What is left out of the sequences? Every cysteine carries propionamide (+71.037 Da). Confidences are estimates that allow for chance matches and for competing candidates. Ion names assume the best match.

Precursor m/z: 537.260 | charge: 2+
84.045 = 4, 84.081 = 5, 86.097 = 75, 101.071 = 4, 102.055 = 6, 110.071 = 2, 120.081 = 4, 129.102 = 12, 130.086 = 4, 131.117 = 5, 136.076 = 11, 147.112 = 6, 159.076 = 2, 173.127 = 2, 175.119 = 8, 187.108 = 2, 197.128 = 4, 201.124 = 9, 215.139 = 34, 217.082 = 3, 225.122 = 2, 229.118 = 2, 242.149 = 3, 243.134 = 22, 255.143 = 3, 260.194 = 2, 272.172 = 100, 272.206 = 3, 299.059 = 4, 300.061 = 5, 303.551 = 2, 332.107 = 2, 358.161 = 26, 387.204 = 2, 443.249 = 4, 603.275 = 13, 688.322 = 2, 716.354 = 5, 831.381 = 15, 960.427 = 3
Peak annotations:
175.12 → y1 +R
272.17 → y2 +P
387.20 → y3 +D
603.28 → y5 +SE
716.35 → y6 +I
831.38 → y7 +D
960.43 → y8 +E
243.13 → b2 +LE
358.16 → b3 +D
255.14 → y2-NH3
225.12 → b2-H2O
215.14 → a2
173.13 → internal IS-CO
201.12 → internal IS
217.08 → internal SE
229.12 → internal DI
332.11 → internal SED
84.05 → immonium E-H2O
86.10 → immonium L/I
102.06 → immonium E
Possible sequences:
1. LEDISEDPR 99%
Mods: none
Calculated mass: 1072.5037 Da
Explained intensity: 79%
Bonds covered: 7 of 8
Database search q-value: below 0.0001
Source protein: Sodium/glucose cotransporter 2 (SLC5A2, Q6XUI1)
Residues the ladder does not order: S5-E6

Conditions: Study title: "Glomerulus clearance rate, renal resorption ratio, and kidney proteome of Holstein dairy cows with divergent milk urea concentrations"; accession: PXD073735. This sample is of Bos taurus origin. Recorded for this sample: strain: German Holstein; material: kidney cortex and medulla; medium: total mixed ration, 15% crude protein. The proteins had been digested by trypsin. The spectra were recorded on Q Exactive HF.